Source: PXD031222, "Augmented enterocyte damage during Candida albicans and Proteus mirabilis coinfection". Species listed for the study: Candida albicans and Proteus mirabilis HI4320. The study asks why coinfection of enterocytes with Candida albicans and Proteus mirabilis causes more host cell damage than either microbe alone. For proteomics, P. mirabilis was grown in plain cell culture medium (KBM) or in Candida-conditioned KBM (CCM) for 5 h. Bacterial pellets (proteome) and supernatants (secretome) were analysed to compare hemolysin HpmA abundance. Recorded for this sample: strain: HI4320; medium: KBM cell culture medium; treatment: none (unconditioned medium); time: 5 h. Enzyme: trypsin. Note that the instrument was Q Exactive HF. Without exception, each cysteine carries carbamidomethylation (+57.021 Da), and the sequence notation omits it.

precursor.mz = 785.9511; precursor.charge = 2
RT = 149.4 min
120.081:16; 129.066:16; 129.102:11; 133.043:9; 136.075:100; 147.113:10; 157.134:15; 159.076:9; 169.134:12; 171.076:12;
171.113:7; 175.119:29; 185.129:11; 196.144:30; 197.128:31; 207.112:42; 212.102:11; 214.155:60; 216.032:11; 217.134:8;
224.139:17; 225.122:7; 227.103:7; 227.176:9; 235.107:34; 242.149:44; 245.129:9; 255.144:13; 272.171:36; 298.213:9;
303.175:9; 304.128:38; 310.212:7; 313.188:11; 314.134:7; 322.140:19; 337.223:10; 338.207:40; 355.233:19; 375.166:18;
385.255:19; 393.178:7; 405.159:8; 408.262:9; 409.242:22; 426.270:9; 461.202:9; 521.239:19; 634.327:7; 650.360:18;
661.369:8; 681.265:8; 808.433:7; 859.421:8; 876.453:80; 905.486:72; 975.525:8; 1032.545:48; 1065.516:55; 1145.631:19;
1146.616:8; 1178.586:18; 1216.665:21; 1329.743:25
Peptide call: QILALGVPESFIQR - 99%
Chemical formula: C72H119N19O20
Calculated monoisotopic mass: 1569.8879 Da
Share of listed intensity explained: 41%
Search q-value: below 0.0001
Protein match: DNA 3'-5' helicase (PMI2477, B4EWU4)
Residues: 144-157
Neutral mass: 1569.888 Da
Ions assigned: y1 (175.119) | y2 (303.175) | y5 (650.360) | y7 (876.453) | y8 (975.525) | y9 (1032.545) | y10 (1145.631) | y11 (1216.665) | y12 (1329.743) | b2 (242.149) | b3 (355.233) | b4 (426.270) | y7-NH3 (859.421) | b2-H2O (224.139) | b2-NH3 (225.122) | b3-H2O (337.223) | b3-NH3 (338.207) | b4-H2O (408.262) | b4-NH3 (409.242) | a2 (214.155) | int ILA (298.213) | int PES (314.134) | int PESF (461.202) | imm. F (120.081)
Probable second peptide in the scan: YASAICPFFEIPR, charge 2, m/z 785.89; its peaks: b2 (235.107) | y2 (272.171) | b3 (322.140) | y3 (385.255) | b4 (393.178) | y5 (661.369) | y6 (808.433) | y7 (905.486) | y8 (1065.516)